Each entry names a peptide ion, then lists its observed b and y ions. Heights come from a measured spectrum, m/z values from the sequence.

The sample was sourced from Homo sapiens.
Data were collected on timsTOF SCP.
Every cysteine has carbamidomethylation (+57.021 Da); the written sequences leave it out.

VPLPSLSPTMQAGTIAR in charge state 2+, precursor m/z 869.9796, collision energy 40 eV
310.213; 100 (b3+)
407.265; 47 (b4+)
494.297; 76 (b5+)
517.309; 47 (y5+)
588.346; 37 (y6+)
607.381; 43 (b6+)
694.413; 66 (b7+)
716.405; 63 (y7+)
948.493; 48 (y9+)
1045.546; 50 (y10+)
1132.578; 32 (y11+)
1332.694; 19 (y13+)
1429.747; 64 (y14+)

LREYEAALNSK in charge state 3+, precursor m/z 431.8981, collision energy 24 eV
231.140; 95 (y4++)
346.174; 63 (b5++)
348.188; 28 (y3+)
399.235; 65 (b3+)
461.272; 73 (y4+)
532.309; 63 (y5+)
562.298; 45 (b4+)
590.801; 51 (y10++)
603.346; 100 (y6+)
691.341; 41 (b5+)
732.389; 45 (y7+)
762.378; 24 (b6+)
833.415; 41 (b7+)

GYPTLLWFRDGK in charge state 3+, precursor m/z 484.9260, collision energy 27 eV
404.709; 100 (y6++)
461.251; 68 (y7++)
475.262; 61 (y4+)
517.793; 92 (y8++)
568.317; 71 (y9++)
616.843; 86 (y10++)
622.331; 75 (y5+)
698.375; 49 (y11++)
808.410; 36 (y6+)
921.494; 36 (y7+)
1034.578; 20 (y8+)
1135.626; 40 (y9+)

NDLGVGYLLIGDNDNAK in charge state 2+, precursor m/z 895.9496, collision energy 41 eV
230.077; 63 (b2+)
343.161; 27 (b3+)
400.183; 100 (b4+)
447.220; 42 (y4+)
499.251; 77 (b5+)
556.273; 65 (b6+)
561.263; 64 (y5+)
676.290; 26 (y6+)
719.336; 49 (b7+)
733.311; 89 (y7+)
832.420; 74 (b8+)
846.395; 92 (y8+)
945.504; 51 (b9+)
959.479; 31 (y9+)
1058.588; 55 (b10+)
1072.563; 39 (y10+)
1115.609; 34 (b11+)
1235.627; 32 (y11+)
1292.648; 51 (y12+)
1448.738; 34 (y14+)